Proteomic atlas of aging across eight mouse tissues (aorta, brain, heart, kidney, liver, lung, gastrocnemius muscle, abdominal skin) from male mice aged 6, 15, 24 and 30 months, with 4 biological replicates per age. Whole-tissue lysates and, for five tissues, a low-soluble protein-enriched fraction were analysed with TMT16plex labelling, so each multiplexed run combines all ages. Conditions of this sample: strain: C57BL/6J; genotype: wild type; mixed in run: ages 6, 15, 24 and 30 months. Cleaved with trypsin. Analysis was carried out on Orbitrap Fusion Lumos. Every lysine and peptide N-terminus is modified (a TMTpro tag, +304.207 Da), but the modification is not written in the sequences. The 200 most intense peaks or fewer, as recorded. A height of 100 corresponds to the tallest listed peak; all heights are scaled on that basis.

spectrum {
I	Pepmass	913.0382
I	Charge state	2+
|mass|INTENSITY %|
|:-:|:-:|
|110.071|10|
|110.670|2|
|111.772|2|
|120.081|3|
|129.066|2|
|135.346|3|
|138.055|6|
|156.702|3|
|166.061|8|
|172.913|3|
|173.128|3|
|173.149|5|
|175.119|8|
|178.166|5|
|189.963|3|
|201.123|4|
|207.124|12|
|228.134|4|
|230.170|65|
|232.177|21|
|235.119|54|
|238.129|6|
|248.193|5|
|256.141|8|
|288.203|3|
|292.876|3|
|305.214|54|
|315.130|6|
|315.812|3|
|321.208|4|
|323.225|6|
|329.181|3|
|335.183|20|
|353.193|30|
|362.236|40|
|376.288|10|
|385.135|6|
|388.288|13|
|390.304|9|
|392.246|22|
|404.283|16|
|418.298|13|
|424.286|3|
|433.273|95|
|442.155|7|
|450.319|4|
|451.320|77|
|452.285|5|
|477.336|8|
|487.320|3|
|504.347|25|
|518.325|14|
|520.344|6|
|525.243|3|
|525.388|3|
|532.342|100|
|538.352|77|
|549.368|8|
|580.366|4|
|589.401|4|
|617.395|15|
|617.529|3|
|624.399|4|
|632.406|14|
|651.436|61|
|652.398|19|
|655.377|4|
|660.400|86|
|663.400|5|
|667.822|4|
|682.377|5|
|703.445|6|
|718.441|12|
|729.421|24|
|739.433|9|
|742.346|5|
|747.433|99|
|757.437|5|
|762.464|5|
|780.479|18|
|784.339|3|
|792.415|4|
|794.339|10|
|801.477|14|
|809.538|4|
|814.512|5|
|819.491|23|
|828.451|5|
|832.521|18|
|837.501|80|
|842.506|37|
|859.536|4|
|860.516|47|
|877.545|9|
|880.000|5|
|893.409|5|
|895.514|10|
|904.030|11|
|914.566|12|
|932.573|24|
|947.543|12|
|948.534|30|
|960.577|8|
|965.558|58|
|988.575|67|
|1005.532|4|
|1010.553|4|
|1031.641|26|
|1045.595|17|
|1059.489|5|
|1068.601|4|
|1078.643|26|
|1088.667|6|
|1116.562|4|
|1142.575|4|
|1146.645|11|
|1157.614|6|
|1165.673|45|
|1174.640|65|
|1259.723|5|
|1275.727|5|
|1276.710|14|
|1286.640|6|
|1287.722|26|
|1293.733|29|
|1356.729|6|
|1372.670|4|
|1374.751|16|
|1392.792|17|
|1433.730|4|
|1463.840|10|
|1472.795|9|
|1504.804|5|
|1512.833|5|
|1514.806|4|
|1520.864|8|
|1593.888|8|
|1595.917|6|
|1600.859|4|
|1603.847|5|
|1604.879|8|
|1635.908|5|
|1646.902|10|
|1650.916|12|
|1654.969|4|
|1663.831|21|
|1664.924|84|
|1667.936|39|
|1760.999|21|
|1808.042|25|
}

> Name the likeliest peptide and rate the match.
GAVQSIQGELSK (prob. 0.99)

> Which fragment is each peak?
mz,ion
451.320,y1
538.352,y2
651.436,y3
780.479,y4
837.501,y5
965.558,y6
1078.643,y7
1165.673,y8
1293.733,y9
1392.792,y10
1463.840,y11
362.236,b1
433.273,b2
532.342,b3
660.400,b4
747.433,b5
860.516,b6
988.575,b7
1045.595,b8
1174.640,b9
1287.722,b10
1374.751,b11
520.344,y2-H2O
762.464,y4-H2O
819.491,y5-H2O
947.543,y6-H2O
948.534,y6-NH3
1275.727,y9-H2O
1276.710,y9-NH3
729.421,b5-H2O
842.506,b6-H2O
1157.614,b9-NH3
504.347,a3
632.406,a4
832.521,a6
960.577,a7
1146.645,a9
1259.723,a10
904.030,parent-H2O++
173.128,int SI-CO
201.123,int SI
228.134,int VQ
315.130,int QGE
329.181,int QSI
305.214,cleaved tag

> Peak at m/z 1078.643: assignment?
m/z 1078.643 is due to y7, that is, the last 7 residues (IQGELSK), charge 1+.

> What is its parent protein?
Caveolae-associated protein 1 (Cavin1, O54724), residues 86 to 97.